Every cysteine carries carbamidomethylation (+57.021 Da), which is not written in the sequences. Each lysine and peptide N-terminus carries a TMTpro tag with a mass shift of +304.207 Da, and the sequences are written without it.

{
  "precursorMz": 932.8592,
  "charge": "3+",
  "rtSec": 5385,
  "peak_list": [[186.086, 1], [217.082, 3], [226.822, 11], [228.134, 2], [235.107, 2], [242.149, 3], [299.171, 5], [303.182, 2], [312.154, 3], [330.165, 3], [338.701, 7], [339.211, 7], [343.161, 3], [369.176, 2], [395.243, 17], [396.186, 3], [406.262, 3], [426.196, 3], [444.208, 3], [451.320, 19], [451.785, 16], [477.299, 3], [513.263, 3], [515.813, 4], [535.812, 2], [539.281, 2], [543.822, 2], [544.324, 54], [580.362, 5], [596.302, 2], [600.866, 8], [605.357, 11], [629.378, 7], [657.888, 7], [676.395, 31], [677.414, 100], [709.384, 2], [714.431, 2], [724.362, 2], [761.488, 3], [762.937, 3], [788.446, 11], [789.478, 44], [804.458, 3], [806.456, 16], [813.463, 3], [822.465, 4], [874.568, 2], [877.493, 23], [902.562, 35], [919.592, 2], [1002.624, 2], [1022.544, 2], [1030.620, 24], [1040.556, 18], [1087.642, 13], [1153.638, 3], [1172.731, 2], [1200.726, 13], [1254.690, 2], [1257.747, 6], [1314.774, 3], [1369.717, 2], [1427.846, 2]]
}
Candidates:
* TAQALLQGLGGLDTLYAEPEK [99%]
Error: -0.3 ppm
Share of listed intensity explained: 71%
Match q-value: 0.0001
Residues whose order the peaks leave open: none
Peak assignments: int. QG 186.086; int. DT 217.082; int. GLG 228.134; int. YA 235.107; int. LQ 242.149; int. LQG 299.171; int. LDT-H2O 312.154; int. LDT 330.165; y3++ 339.211; int. GGLD 343.161; b1 406.262; y1 451.320; b2 477.299; y2 580.362; b3 605.357; b4 676.395; y3 677.414; a5 761.488; y4-H2O 788.446; b5 789.478; y4 806.456; a6 874.568; y5 877.493; b6 902.562; a7 1002.624; y6-H2O 1022.544; b7 1030.620; y6 1040.556; b8 1087.642; y7 1153.638; a9 1172.731; b9 1200.726; y8 1254.690; b10 1257.747; b11 1314.774; y9 1369.717; b12 1427.846

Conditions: Cleaved with trypsin. Data were collected on Orbitrap Fusion Lumos.